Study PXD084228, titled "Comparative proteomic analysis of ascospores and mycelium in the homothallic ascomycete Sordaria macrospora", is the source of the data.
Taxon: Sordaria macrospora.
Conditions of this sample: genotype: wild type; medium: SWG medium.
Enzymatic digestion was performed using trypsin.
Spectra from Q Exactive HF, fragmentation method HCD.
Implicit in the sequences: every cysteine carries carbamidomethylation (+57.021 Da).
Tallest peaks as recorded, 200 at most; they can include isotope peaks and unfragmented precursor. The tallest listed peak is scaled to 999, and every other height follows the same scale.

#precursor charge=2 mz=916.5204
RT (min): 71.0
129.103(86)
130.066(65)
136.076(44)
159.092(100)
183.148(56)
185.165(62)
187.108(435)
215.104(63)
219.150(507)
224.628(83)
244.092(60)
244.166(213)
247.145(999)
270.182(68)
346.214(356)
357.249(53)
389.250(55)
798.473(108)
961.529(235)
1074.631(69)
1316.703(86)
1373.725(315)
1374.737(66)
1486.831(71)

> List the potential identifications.
VFVIGGGQIYGAALELPK, 99%

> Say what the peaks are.
129.103 (y1-18); 136.076 (immonium Y); 219.150 (a2); 244.166 (y2); 247.145 (b2); 270.182 (internal VIG); 346.214 (b3); 357.249 (y3); 798.473 (y8); 961.529 (y9); 1074.631 (y10); 1316.703 (y13); 1373.725 (y14); 1374.737 (y14 isotope); 1486.831 (y15)

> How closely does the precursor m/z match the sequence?
With a calculated m/z of 916.5195, the error comes to +1.0 ppm.

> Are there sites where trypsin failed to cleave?
It has none.